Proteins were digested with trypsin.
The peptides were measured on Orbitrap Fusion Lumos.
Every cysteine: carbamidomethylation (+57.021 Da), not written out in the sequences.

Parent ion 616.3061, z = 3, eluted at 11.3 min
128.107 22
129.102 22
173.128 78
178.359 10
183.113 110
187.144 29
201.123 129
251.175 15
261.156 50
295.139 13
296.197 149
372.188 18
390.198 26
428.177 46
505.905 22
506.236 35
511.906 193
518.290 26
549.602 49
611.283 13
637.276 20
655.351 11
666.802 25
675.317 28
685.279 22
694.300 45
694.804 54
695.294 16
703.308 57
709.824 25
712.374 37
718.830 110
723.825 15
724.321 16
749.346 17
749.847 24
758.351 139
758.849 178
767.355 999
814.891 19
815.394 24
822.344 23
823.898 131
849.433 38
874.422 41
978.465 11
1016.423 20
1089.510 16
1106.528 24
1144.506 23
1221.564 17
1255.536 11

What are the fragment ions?
261.156 (y2+); 390.198 (y3+); 518.290 (y4+); 655.351 (y5+); 712.374 (y6+); 849.433 (y7+); 1106.528 (y9+); 1221.564 (y10+); 611.283 (y10++); 675.317 (y11++); 718.830 (y12++); 767.355 (y13++); 511.906 (y13+++); 823.898 (y14++); 549.602 (y14+++); 874.422 (y15++); 201.123 (b2+); 129.102 (y1-H2O+); 372.188 (y3-H2O+); 1089.510 (y9-NH3+); 666.802 (y11-NH3++); 709.824 (y12-H2O++); 758.351 (y13-H2O++); 758.849 (y13-NH3++); 814.891 (y14-H2O++); 183.113 (b2-H2O+); 296.197 (b3-H2O+); 173.128 (a2+); 428.177 (int PSQD); 685.279 (int PSQDQE); 815.394 (y14-H2O++ 13C)

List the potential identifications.
VTIPSQDQEHGHKENK - confident